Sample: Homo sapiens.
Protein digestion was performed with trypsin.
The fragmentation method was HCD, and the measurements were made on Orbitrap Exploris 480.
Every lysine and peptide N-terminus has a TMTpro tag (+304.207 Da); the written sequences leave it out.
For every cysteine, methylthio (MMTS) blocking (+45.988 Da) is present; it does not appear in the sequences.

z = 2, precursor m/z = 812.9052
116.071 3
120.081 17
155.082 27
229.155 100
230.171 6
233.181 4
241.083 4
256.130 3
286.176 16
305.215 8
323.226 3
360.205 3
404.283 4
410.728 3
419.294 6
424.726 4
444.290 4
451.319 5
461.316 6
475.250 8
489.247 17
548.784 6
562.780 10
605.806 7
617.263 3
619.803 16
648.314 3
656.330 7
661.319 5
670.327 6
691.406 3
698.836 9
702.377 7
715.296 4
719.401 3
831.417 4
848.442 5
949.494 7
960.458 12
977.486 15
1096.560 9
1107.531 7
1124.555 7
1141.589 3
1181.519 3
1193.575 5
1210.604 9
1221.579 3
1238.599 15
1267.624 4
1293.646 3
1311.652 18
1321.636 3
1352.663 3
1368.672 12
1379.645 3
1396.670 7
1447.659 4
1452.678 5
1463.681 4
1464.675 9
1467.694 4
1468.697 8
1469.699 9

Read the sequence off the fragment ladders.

The precursor appears at m/z 812.9052 with charge 2+; its neutral mass is 1623.796 Da.

b series, read from the N-terminus, beginning at a proton (1.007):
b1 461.316: +460.309 = R with the terminal +304.21
b3 719.401: +258.085 = a mass that would fit E + E
b4 848.442: +129.041 = E
b5 977.486: +129.044 = E
b6 1124.555: +147.069 = F
b7 1238.599: +114.044 = N
b9 1396.670: +158.071 = a gap (could be A + S, or G + T, in either order)
Beyond the last b ion, up to the whole peptide (MH+, less water): 210.12 = a gap (could be L/I + P, in either order)

That gives R<gap 258.085>EEFN<gap 158.071><gap 210.12>; these steps do not settle the rest.

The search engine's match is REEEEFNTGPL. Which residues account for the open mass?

258.085: EE, 258.085 by calculation
158.071: TG, 158.069 by calculation
210.12: PL, 210.137 by calculation
Calculated mass 1623.807 Da; observed 1623.796 Da.

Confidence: confident
Interpreted peaks: [(120.081, "F immonium"), (155.082, "GP internal"), (229.155, "y2"), (256.130, "TGP internal"), (286.176, "y3"), (305.215, "intact tag"), (461.316, "b1"), (489.247, "b5(2+)"), (562.780, "b6(2+)"), (619.803, "b7(2+)"), (661.319, "b8-H2O(2+)"), (670.327, "b8(2+)"), (691.406, "a3"), (698.836, "b9(2+)"), (702.377, "b3-NH3"), (719.401, "b3"), (831.417, "b4-NH3"), (848.442, "b4"), (949.494, "a5"), (960.458, "b5-NH3"), (977.486, "b5"), (1096.560, "a6"), (1107.531, "b6-NH3"), (1124.555, "b6"), (1210.604, "a7"), (1221.579, "b7-NH3"), (1238.599, "b7"), (1321.636, "b8-H2O"), (1368.672, "a9"), (1379.645, "b9-NH3"), (1396.670, "b9")]